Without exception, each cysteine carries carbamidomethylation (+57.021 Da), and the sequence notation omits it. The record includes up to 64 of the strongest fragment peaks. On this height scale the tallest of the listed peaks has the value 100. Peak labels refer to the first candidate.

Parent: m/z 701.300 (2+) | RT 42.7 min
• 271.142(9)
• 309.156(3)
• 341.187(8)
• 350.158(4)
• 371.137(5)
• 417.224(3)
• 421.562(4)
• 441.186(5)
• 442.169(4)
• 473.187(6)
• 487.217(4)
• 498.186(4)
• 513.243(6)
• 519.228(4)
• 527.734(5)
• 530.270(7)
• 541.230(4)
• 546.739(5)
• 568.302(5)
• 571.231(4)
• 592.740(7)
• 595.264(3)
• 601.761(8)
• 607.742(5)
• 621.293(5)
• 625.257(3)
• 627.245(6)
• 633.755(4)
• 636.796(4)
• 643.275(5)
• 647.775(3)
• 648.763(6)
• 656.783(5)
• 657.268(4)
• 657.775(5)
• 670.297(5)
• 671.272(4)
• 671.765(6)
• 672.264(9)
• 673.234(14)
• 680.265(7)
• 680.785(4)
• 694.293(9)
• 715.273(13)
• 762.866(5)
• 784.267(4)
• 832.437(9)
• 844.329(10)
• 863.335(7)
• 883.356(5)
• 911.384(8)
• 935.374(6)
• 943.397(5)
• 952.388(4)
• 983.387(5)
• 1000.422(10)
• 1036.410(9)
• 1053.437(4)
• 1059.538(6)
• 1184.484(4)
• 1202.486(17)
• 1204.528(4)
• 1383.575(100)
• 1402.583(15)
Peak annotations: y7 844.33 | y8 943.40 | y9 1000.42 | y11 1202.49 | b3 271.14 | b9 952.39 | b10 1053.44 | b11 1184.48 | y9-NH3 983.39 | b5-H2O 441.19 | b5-NH3 442.17 | b9-NH3 935.37 | b10-NH3 1036.41
ID: QAAMGVEGWTMQA with a sodium ion in place of a proton (+21.982 Da) (unlocalised) [90%]
From protein: Dihydrolipoyl dehydrogenase (CCNA_00346, A0A0H3C3C8)
Protein's organism: Caulobacter vibrioides

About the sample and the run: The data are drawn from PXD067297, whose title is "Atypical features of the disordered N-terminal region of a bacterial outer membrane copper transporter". Organism of origin: Caulobacter vibrioides NA1000. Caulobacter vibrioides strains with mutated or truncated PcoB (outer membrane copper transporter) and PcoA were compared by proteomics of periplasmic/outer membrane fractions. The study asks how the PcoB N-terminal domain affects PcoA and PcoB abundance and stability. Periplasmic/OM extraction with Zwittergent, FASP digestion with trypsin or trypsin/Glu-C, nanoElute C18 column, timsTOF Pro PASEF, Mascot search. Sample conditions: strain: NA1000; medium: PYE. Cleaved with trypsin. Instrument: timsTOF Pro.